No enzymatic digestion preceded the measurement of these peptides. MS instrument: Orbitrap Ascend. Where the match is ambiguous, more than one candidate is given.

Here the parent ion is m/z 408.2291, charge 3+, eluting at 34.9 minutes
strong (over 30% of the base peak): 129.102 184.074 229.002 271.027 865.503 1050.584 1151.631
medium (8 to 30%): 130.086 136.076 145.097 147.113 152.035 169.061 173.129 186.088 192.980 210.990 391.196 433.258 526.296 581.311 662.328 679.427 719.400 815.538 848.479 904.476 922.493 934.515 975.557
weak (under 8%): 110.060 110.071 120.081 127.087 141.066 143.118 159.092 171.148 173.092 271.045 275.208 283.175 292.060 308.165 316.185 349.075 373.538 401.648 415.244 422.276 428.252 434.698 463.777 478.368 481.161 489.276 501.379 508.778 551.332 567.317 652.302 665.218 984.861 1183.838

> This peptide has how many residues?
10 amino acid residues.

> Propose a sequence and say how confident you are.
ATGQWTRFKK
Posterior probability: 99%

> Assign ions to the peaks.
120.081 [Imm-F]; 129.102 [y1-H2O]; 130.086 [y1-NH3]; 145.097 [a2]; 147.113 [y1]; 159.092 [Imm-W]; 173.092 [b2]; 275.208 [y2]; 422.276 [y3]; 433.258 [y6^2+]; 567.317 [y9-H2O^2+]; 679.427 [y5]; 848.479 [y6-NH3]; 865.503 [y6]; 975.557 [y7-H2O]; 1050.584 [y8]; 1151.631 [y9]

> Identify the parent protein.
Negative elongation factor A (NELFA, Q9H3P2), residues 511 to 520.